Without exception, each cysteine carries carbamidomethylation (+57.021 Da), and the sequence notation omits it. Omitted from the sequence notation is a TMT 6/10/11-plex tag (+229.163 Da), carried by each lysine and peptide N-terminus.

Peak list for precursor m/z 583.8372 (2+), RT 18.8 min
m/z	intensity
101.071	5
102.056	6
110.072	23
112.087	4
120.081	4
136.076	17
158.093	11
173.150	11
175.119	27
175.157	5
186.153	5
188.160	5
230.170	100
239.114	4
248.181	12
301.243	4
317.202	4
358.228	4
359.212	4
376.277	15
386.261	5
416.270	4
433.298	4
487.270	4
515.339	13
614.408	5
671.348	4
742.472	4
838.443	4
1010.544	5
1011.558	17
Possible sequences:
#1 VSVVQYSR | 99%
PTMs: only the fixed ones; Chemical formula: C49[13C]4H88N13[15N]O15; Intensity explained: 58%; Bond coverage: 6 of 7; Taxon: Danio rerio; Neutral mass: 1165.660 Da; Stretches of unproven order: Y6-S7
Interpreted peaks:
101.07 → Imm-Q
112.09 → Imm-R-NH3
136.08 → Imm-Y
158.09 → y1-NH3
175.12 → y1
230.17 → tag ion
301.24 → a1
416.27 → b2
515.34 → b3
614.41 → b4
742.47 → b5
838.44 → y7

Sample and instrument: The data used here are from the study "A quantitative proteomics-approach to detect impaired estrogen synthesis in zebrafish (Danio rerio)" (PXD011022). The sample derives from Danio rerio. Sample conditions: material: testis; time: 21 days exposure. Protease: trypsin. MS used: Q Exactive.